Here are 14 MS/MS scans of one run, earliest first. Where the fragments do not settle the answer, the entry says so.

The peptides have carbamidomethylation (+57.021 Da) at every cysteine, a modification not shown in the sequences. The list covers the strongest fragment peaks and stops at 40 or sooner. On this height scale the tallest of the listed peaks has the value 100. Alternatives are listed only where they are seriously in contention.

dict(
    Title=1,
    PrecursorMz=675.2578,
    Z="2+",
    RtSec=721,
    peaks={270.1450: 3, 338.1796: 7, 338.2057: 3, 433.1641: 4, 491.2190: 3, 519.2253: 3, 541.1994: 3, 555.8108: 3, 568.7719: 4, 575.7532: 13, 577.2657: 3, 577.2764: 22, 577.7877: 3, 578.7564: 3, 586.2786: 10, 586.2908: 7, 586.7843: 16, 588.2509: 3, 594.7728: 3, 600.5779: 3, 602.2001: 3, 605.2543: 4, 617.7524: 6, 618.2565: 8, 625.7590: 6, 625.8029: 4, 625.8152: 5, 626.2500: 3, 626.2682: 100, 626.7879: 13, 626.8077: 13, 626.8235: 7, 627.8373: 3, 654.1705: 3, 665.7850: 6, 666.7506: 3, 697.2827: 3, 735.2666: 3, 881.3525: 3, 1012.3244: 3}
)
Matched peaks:
ion	m/z
y2	338.1796
parent-H3PO4^2	626.2682
b4	654.1705
parent-NH3^2	666.7506
b7	1012.3244
Shortlist: {"S(ph)RS(ph)YSRDYR": 0.40, "S(ph)RSY(ph)SRDYR": 0.15, "S(ph)RSYS(ph)RDYR": 0.15, "SRS(ph)Y(ph)SRDYR": 0.10, "another sequence or form": 0.20}

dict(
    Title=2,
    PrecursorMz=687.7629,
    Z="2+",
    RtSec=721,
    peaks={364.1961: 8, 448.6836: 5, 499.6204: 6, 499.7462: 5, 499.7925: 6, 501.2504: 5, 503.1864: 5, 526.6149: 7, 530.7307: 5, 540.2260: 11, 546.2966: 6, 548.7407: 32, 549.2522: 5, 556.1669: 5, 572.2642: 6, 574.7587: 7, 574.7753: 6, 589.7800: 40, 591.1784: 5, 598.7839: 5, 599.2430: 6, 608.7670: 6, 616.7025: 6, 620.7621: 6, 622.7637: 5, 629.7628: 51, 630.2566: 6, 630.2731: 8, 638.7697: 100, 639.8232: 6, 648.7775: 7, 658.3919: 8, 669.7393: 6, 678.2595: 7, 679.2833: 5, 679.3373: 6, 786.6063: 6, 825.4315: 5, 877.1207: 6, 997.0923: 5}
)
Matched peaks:
ion	m/z
y6-H3PO4^2	364.1961
y9-H3PO4^2	499.7462
y9-NH3^2	540.2260
y9^2	548.7407
parent-H3PO4^2	638.7697
Shortlist: {"(pyro)-QS(ph)PSSSPT(ph)RER": 0.30, "(pyro)-QS(ph)PSSS(ph)PTRER": 0.25, "another sequence or form": 0.45}

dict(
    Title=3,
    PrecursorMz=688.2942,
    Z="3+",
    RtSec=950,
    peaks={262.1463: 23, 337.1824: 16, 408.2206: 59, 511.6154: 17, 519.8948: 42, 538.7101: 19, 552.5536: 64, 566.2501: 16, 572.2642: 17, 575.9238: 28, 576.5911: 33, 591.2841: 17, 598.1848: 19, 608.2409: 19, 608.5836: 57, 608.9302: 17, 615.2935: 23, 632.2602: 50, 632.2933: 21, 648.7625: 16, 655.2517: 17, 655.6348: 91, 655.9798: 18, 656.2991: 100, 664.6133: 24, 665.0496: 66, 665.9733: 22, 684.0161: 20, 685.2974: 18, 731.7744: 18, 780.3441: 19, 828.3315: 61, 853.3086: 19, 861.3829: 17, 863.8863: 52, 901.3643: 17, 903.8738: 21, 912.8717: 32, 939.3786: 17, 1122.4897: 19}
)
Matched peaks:
ion	m/z
y2	262.1463
b4	337.1824
b5	408.2206
y18^3	632.2602
parent-H3PO4^3	655.6348
y19^3	664.6133
y15^2	828.3315
b18^2	901.3643
y17-NH3^2	903.8738
y18-NH3^2	939.3786
Shortlist: {"APAPAPPPS(ph)GSTSCGDRDSR": 0.20, "APAPAPPPSGSTS(ph)CGDRDSR": 0.15, "APAPAPPPSGS(ph)TSCGDRDSR": 0.15, "APAPAPPPSGST(ph)SCGDRDSR": 0.05, "another sequence or form": 0.45}

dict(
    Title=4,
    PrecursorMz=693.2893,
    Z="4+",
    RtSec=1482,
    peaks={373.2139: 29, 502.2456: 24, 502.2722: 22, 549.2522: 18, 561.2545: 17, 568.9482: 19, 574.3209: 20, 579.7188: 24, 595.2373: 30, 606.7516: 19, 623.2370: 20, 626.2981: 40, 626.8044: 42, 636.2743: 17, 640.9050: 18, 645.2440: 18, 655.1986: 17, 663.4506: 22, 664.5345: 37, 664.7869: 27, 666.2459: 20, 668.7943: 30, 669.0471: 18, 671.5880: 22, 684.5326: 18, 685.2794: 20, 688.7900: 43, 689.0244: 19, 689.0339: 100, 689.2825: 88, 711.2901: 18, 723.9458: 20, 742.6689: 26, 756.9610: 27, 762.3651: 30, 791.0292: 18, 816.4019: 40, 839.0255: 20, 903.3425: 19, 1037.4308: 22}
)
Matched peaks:
ion	m/z
y3	373.2139
y10^2	549.2522
b15^3	623.2370
y12^2	626.2981
y12^2 iso1	626.8044
parent-H3PO4^4	668.7943
parent-H3PO4^4 iso1	669.0471
parent-H2O^4	688.7900
parent-NH3^4	689.0339
parent-NH3^4 iso1	689.2825
b11-H3PO4^2	711.2901
b19^3	756.9610
y7	816.4019
Shortlist: {"WDET(ph)PKTERDT(ph)PGHGSGWAETPR": 0.60, "WDET(ph)PKT(ph)ERDTPGHGSGWAETPR": 0.15, "WDETPKT(ph)ERDT(ph)PGHGSGWAETPR": 0.10}

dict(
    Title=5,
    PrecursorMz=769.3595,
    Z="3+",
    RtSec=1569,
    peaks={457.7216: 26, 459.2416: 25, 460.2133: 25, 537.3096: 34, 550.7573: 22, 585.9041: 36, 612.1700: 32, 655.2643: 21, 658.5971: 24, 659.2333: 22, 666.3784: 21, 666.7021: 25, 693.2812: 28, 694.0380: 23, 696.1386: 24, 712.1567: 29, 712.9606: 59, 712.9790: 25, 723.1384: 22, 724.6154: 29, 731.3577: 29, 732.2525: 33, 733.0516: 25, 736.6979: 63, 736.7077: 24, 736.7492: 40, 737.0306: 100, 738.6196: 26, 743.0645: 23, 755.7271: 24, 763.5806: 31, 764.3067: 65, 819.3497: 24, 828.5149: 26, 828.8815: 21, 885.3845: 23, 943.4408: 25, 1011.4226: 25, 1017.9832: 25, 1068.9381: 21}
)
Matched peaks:
ion	m/z
y5	537.3096
parent-H3PO4^3	736.6979
parent-H3PO4^3 iso1	737.0306
b15^2	885.3845
y18^2	1017.9832
Shortlist: {"DRPVS(ph)QPSLVGS(ph)KEEPPPAR": 0.25, "DRPVSQPS(ph)LVGS(ph)KEEPPPAR": 0.25, "DRPVS(ph)QPS(ph)LVGSKEEPPPAR": 0.10, "another sequence or form": 0.40}

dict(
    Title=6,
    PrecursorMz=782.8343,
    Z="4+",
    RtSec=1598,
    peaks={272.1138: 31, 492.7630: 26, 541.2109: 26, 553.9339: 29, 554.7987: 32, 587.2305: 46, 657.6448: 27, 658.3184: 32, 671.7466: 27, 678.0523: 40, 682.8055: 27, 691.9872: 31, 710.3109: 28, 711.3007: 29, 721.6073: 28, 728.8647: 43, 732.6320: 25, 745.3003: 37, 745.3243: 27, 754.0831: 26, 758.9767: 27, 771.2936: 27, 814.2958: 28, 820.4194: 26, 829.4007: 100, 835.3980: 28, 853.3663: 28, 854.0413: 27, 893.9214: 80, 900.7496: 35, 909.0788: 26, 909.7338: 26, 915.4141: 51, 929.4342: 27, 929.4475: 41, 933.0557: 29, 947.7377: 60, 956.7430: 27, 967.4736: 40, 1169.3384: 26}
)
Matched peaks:
ion	m/z
internal-PSTDGE	587.2305
y12^2	728.8647
b8	745.3003
y14^2	829.4007
y15^2	893.9214
y16^2	929.4342
y25^3	947.7377
Shortlist: {"GTEPSTDGETS(ph)EAESNYSVSEHHDTILR": 0.25, "GTEPS(ph)TDGETSEAESNYSVSEHHDTILR": 0.15, "GTEPSTDGET(ph)SEAESNYSVSEHHDTILR": 0.10, "GT(ph)EPSTDGETSEAESNYSVSEHHDTILR": 0.05, "another sequence or form": 0.45}

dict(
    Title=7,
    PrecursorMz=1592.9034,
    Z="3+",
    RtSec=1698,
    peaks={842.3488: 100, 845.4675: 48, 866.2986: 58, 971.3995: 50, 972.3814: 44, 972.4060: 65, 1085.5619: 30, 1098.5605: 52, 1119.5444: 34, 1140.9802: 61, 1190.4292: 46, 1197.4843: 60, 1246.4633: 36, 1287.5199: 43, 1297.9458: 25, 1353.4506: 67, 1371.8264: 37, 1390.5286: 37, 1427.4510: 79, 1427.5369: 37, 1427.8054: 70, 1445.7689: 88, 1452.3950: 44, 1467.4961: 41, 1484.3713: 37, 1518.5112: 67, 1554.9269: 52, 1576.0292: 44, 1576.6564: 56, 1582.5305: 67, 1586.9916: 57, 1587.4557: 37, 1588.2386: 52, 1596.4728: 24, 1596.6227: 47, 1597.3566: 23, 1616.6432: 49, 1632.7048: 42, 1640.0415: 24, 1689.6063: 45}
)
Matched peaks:
ion	m/z
b7	842.3488
b8	971.3995
b10	1197.4843
y11	1287.5199
y24^2	1467.4961
y27^2	1640.0415
Shortlist: {"VEEEPEEEPEETAEDTTEDT(ph)EQDEDEEMDVGT(ph)DEEEETAK": 0.10, "VEEEPEEEPEETAEDTTEDT(ph)EQDEDEEMDVGTDEEEET(ph)AK": 0.10, "VEEEPEEEPEETAEDTT(ph)EDTEQDEDEEMDVGT(ph)DEEEETAK": 0.05, "VEEEPEEEPEETAEDTT(ph)EDTEQDEDEEMDVGTDEEEET(ph)AK": 0.05, "another sequence or form": 0.70}

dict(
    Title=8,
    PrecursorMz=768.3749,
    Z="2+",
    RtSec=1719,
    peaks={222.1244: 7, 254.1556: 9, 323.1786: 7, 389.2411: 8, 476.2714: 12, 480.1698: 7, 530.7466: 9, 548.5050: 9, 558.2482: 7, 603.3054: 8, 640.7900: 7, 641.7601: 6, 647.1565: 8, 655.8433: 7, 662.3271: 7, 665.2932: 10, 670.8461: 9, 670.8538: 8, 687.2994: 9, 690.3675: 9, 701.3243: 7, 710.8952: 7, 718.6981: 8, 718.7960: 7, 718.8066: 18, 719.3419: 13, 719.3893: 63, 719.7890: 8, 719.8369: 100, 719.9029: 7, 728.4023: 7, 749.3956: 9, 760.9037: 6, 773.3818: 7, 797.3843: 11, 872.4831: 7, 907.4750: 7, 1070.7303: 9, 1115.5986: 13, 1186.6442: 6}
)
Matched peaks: nothing assigned
Shortlist: no reliable match

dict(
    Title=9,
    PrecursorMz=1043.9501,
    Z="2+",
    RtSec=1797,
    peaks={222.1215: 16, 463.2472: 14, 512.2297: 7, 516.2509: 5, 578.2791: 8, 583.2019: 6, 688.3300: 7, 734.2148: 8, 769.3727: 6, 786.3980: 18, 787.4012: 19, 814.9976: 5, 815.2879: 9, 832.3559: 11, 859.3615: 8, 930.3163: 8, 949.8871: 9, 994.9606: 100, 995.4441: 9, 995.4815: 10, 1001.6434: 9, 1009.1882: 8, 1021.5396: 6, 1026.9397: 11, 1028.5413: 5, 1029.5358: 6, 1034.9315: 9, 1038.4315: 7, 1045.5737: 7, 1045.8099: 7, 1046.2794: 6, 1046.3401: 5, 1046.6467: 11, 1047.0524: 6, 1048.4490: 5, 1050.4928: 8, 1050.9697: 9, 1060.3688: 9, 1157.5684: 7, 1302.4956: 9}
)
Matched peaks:
ion	m/z
b7-NH3	769.3727
b7	786.3980
y6	815.2879
y7-H3PO4	832.3559
y7	930.3163
parent-H3PO4^2	994.9606
b9	1028.5413
b9 iso1	1029.5358
parent-H2O^2	1034.9315
b10	1157.5684
Shortlist: {"KQEETAVLEEDS(ph)ADWEK": 0.90}

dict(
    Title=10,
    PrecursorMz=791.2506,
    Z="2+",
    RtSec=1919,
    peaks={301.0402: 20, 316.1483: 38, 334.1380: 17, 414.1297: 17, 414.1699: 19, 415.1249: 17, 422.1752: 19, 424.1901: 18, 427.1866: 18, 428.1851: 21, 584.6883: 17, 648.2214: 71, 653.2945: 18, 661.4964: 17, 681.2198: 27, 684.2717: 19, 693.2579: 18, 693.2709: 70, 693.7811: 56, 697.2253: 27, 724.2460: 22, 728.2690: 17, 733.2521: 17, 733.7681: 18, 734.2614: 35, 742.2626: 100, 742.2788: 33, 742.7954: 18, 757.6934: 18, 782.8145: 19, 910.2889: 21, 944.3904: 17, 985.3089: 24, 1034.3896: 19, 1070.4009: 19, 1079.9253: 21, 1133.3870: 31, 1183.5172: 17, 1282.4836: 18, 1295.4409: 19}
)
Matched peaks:
ion	m/z
y2	301.0402
y3-H3PO4	316.1483
b3-H2O	334.1380
y3	414.1297
parent-H3PO4^2	742.2626
b7	910.2889
y8-H3PO4	985.3089
b9-H3PO4	1070.4009
y10-H3PO4	1295.4409
Shortlist: {"STYFS(ph)DEEELS(ph)D": 0.65, "S(ph)TYFSDEEELS(ph)D": 0.15, "ST(ph)YFSDEEELS(ph)D": 0.10}

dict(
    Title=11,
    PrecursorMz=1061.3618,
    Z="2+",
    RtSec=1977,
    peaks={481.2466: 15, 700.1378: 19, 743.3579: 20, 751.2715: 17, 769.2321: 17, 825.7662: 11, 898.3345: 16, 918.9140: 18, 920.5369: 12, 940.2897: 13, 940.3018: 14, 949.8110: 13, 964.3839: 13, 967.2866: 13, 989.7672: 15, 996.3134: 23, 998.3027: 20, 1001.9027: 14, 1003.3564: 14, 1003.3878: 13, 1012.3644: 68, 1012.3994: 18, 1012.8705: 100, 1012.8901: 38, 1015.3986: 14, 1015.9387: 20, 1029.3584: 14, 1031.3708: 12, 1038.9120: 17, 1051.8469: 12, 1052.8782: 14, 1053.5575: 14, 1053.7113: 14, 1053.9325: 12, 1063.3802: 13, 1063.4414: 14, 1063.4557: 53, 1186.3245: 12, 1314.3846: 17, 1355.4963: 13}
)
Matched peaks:
ion	m/z
b6	769.2321
y15^2	940.2897
b8-H3PO4	967.2866
y16-NH3^2	996.3134
parent-H3PO4^2	1012.3644
parent-H3PO4^2 iso1	1012.8705
Shortlist: {"LEDDS(ph)EES(ph)DAEFDEGFK": 0.60, "another sequence or form": 0.40}

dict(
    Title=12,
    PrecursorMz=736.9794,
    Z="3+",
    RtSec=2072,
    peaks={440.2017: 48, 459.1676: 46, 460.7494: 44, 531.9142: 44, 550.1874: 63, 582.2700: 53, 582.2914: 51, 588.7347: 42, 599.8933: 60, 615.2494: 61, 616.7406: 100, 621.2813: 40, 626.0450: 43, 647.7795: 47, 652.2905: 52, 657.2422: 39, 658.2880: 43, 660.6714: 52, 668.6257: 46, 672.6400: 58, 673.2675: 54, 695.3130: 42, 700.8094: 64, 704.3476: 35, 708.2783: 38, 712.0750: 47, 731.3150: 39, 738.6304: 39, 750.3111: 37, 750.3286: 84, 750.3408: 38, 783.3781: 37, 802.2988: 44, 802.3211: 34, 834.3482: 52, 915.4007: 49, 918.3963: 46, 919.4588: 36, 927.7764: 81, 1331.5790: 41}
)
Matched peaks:
ion	m/z
y10^2	582.2700
b10^2	616.7406
y5	621.2813
y11^2	647.7795
y12-H2O^2	695.3130
parent-NH3^3	731.3150
y6	750.3286
b6	802.2988
b16-H3PO4^2	918.3963
Shortlist: {"RTS(ph)T(ph)PVIMEGVQEETDTR": 0.60, "RT(ph)ST(ph)PVIMEGVQEETDTR": 0.20, "RT(ph)S(ph)TPVIMEGVQEETDTR": 0.10}

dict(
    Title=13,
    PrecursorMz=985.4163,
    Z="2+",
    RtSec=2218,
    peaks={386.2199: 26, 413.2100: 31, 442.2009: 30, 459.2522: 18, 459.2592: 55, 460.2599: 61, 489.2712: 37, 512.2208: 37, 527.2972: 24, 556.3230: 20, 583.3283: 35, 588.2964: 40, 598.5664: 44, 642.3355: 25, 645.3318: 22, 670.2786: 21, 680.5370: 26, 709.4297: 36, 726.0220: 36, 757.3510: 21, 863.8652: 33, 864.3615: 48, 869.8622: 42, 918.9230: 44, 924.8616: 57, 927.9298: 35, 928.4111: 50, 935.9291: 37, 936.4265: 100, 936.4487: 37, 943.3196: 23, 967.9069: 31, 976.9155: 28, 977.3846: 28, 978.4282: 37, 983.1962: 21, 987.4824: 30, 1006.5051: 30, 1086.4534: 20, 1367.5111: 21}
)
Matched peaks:
ion	m/z
y4	459.2592
b5	527.2972
y5	588.2964
b6	642.3355
y6	645.3318
b7	757.3510
y16^2	863.8652
y16^2 iso1	864.3615
parent-H3PO4^2	936.4265
parent-NH3^2	976.9155
Shortlist: {"WGLGLDDEGS(ph)SQGEPQSK": 0.45, "WGLGLDDEGSS(ph)QGEPQSK": 0.45}

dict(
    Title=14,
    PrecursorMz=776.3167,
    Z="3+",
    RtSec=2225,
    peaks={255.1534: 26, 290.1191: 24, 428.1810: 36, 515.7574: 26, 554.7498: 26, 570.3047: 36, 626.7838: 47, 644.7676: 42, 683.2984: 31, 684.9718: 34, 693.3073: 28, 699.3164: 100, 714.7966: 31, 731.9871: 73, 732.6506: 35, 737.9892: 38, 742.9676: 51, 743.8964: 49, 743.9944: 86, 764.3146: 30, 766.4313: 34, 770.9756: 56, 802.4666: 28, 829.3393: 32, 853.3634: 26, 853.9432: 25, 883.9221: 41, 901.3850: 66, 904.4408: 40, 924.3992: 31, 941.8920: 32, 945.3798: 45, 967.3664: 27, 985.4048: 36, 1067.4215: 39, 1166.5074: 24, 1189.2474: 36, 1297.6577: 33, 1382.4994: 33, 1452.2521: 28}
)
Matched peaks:
ion	m/z
b5-H3PO4	428.1810
y4	570.3047
y12^2	683.2984
y6	766.4313
y16^2	901.3850
Shortlist: {"GTEAS(ph)PPQNNSGSSS(ph)PVFTFR": 0.30, "GTEAS(ph)PPQNNSGSS(ph)SPVFTFR": 0.10, "another sequence or form": 0.60}

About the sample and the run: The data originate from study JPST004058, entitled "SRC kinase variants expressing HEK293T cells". The sample was obtained from Homo sapiens. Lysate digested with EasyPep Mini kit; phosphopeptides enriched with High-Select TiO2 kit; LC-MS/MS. Conditions of this sample: strain: HEK293T; material: cell lysate; extract: TiO2 phosphopeptide enrichment; genotype: GFP only (control). Digestion enzyme: trypsin.